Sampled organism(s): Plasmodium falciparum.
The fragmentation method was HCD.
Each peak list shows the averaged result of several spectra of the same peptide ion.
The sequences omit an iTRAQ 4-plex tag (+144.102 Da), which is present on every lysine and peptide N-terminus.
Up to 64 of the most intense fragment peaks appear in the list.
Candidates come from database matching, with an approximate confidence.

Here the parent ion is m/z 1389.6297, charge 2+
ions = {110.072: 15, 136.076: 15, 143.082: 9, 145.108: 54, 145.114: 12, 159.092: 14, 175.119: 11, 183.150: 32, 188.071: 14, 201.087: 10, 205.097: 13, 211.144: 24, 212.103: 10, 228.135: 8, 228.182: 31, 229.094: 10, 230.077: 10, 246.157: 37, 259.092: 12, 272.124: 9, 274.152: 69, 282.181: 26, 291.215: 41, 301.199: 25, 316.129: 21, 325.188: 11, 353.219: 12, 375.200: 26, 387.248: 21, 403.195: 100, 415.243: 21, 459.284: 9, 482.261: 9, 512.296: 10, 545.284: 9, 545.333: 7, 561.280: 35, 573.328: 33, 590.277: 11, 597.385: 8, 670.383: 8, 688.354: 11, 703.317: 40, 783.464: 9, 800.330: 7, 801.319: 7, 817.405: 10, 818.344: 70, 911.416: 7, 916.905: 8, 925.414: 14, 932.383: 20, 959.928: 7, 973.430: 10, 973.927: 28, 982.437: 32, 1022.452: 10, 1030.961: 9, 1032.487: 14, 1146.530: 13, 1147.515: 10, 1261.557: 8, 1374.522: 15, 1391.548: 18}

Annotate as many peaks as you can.
y1 (205.097); b1 (274.152); b2 (403.195); b4 (703.317); b5 (818.344); b6 (932.383); b10 (1391.548); b12++ (925.414); b13++ (982.437); b14++ (1030.961); y2-H2O (316.129); b5-H2O (800.330); b5-NH3 (801.319); b10-NH3 (1374.522); b12-NH3++ (916.905); b13-H2O++ (973.430); b13-NH3++ (973.927); b14-NH3++ (1022.452); a1 (246.157); a2 (375.200); a3 (561.280); internal AA (143.082); internal PI-CO (183.150); internal AE (201.087); internal PI (211.144); internal NP (212.103); internal ND (230.077); internal EE (259.092); internal AAE (272.124); internal PIA (282.181); internal NPI (325.188); internal PIAA (353.219); internal KN (387.248); internal WK (459.284); internal PIAAE (482.261); internal WKN (573.328); internal KNPI (597.385); internal WKNP (670.383); internal DWKN (688.354); imm(W) (159.092); intact tag (145.108)

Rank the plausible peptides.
{"EEWNDNTNEDWKNPIAAEEW": "99%"}

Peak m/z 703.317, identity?
That peak, m/z 703.317, is b4: the first 4 residues (EEWN), charge 1+.